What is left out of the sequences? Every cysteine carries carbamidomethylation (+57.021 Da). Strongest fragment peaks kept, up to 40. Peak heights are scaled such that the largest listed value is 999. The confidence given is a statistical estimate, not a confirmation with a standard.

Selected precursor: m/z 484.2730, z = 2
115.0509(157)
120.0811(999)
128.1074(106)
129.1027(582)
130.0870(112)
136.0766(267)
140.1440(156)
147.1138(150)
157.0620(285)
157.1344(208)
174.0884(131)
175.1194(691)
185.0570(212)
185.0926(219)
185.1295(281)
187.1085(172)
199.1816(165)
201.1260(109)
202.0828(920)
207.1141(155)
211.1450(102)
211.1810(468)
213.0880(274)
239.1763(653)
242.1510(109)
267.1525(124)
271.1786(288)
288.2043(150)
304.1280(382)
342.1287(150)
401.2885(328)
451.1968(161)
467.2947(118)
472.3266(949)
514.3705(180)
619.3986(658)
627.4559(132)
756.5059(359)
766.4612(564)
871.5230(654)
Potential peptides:
1. SNFFAIIR | 99%
Modifications: none
Intensity explained: 50%
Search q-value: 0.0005
Protein match: Nesprin-2 (SYNE2, Q8WXH0)
Location: 2837-2844
Taxon: Homo sapiens
Order not fixed by the main ion series: S1-N2
Fragment matches: imm. F at 120.08, int. AI-CO at 157.13, a2 at 174.09, y1 at 175.12, b2-NH3 at 185.06, int. AI at 185.13, b2 at 202.08, y2-NH3 at 271.18, y2 at 288.20, y3 at 401.29, y4 at 472.33, y5 at 619.40, y6 at 766.46

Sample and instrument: Sampled organism(s): Homo sapiens. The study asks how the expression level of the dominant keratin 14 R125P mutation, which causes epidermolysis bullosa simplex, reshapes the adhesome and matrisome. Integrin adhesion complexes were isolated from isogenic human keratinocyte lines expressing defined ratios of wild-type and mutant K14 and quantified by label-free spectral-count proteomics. Experimental condition: material: integrin adhesion complexes from keratinocytes; time: 72 h culture; extract: DTBP-crosslinked integrin adhesion complex isolation, in-gel trypsin digestion. Peptides were produced with trypsin as the protease. MS used: Q Exactive HF.